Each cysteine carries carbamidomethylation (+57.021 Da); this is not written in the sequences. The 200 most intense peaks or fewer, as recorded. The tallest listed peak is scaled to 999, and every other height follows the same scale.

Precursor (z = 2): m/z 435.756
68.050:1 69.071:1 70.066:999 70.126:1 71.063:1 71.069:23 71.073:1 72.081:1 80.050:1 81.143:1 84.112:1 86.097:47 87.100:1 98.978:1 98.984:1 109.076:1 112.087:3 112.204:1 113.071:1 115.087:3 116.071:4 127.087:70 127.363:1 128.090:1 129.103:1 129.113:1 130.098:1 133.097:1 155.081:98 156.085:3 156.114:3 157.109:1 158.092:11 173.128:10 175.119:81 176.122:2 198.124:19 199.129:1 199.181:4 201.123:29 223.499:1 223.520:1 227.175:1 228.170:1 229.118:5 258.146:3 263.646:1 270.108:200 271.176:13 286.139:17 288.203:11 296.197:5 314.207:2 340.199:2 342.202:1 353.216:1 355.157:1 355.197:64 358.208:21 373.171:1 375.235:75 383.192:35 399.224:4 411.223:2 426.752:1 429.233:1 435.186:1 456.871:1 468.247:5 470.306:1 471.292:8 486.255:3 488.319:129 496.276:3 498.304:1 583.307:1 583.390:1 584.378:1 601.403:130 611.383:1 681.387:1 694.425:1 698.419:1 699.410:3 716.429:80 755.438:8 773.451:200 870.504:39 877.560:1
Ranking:
  PGDIISIR | high, 99%
Formula: C38H67N11O12; Calculated mass: 869.4971 Da; Explained intensity: 97%; Cleavages seen: 7 of 7; From protein: Uncharacterized protein (NVIE_016740, A0A060HS03); Specificity: one end was not made by the enzyme; Stretches of unproven order: none
Peak annotations: [(70.07, "immonium P"), (71.07, "immonium P isotope"), (86.10, "immonium L/I"), (87.10, "immonium L/I isotope"), (112.09, "immonium R-NH3"), (127.09, "a2"), (128.09, "a2 isotope"), (129.11, "immonium R"), (155.08, "b2"), (156.09, "b2 isotope"), (157.11, "y1-H2O"), (158.09, "y1-NH3"), (173.13, "int. IS-CO"), (175.12, "y1"), (176.12, "y1 isotope"), (199.18, "int. II-CO"), (201.12, "int. IS"), (227.18, "int. II"), (229.12, "int. DI"), (270.11, "b3"), (271.18, "y2-NH3"), (286.14, "int. GDI"), (288.20, "y2"), (296.20, "int. IIS-H2O"), (314.21, "int. IIS"), (342.20, "int. DII"), (355.20, "a4"), (358.21, "y3-NH3"), (375.24, "y3"), (383.19, "b4"), (399.22, "int. GDII"), (426.75, "prec-H2O++"), (429.23, "int. DIIS"), (470.31, "y4-H2O"), (471.29, "y4-NH3"), (488.32, "y4"), (496.28, "b5"), (583.31, "b6"), (583.39, "y5-H2O"), (584.38, "y5-NH3"), (601.40, "y5"), (698.42, "y6-H2O"), (716.43, "y6"), (755.44, "y7-H2O"), (773.45, "y7"), (870.50, "prec")]

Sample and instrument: Derived from Nitrososphaera viennensis EN76. Experimental condition: strain: EN76; material: cells; treatment: copper limitation (TETA chelator); time: 13 days; extract: TRIzol protein extract. The peptides come from proteins digested with trypsin. Which instrument? Q Exactive Plus. Where isotope peaks gave a fragment's charge, it was converted to its singly charged m/z.